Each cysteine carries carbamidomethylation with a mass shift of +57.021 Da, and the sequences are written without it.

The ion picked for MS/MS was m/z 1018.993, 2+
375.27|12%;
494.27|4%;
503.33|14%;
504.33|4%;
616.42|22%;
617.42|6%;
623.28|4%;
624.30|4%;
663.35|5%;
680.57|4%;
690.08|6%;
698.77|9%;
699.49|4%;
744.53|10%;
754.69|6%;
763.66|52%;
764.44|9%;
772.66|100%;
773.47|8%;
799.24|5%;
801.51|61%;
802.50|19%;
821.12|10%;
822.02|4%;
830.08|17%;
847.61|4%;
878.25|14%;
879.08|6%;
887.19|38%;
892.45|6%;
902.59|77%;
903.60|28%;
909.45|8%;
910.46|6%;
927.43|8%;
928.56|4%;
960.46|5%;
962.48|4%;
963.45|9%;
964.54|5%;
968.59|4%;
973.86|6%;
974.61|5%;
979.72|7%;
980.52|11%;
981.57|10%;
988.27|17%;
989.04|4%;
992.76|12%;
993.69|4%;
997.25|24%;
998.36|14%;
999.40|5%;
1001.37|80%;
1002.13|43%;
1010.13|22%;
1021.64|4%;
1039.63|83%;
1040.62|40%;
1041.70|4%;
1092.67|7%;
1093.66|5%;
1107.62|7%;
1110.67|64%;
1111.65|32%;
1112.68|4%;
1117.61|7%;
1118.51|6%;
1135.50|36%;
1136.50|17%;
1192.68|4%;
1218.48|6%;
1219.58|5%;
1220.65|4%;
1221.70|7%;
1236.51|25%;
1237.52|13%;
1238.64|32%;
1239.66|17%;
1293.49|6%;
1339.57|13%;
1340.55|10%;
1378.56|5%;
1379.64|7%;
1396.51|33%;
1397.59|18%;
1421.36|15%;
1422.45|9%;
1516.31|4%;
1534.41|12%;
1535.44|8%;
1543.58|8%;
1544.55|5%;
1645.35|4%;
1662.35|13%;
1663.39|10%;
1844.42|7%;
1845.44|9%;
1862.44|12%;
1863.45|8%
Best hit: TYNDFGTQAHTGQLQSIR
Match confidence: almost certain
Modifications: none
Formula: C87H133N27O30
Explained intensity: 62%
Bond coverage: 14 of 17
Taxon: Rattus norvegicus
Measured neutral mass: 2035.971 Da
Peak labels: y3+ +SIR = 375.27; y4+ +Q = 503.33; y5+ +L = 616.42; y6+ +Q = 744.53; y7+ +G = 801.51; y8+ +T = 902.59; y9+ +H = 1039.63; y10+ +A = 1110.67; y11+ +Q = 1238.64; y13++ +GT = 698.77; y14++ +F = 772.66; y15++ +D = 830.08; y16++ +N = 887.19; y17++ +Y = 968.59; b4+ = 494.27; b7+ +FGT = 799.24; b8+ +Q = 927.43; b10+ +AH = 1135.50; b11+ +T = 1236.51; b12+ +G = 1293.49; y9-H2O+ = 1021.64; y10-H2O+ = 1092.67; y11-NH3+ = 1221.70; y14-H2O++ = 763.66; y15-H2O++ = 821.12; b5-H2O+ = 623.28; b8-H2O+ = 909.45; b9-H2O+ = 980.52; b10-H2O+ = 1117.61; b11-H2O+ = 1218.48; a10+ = 1107.62; p-H2O++ = 1010.13; y4+ M+1 = 504.33; y5+ M+1 = 617.42; y7+ M+1 = 802.50; y8+ M+1 = 903.60; b8+ M+1 = 928.56; y9+ M+1 = 1040.62; y10+ M+1 = 1111.65; b10+ M+1 = 1136.50; b11+ M+1 = 1237.52; y11+ M+1 = 1239.66

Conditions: Derived from Rattus norvegicus. The protease used was trypsin. Spectra were acquired on LTQ Orbitrap Velos. MS2 resolution: low (0.5 m/z tolerance).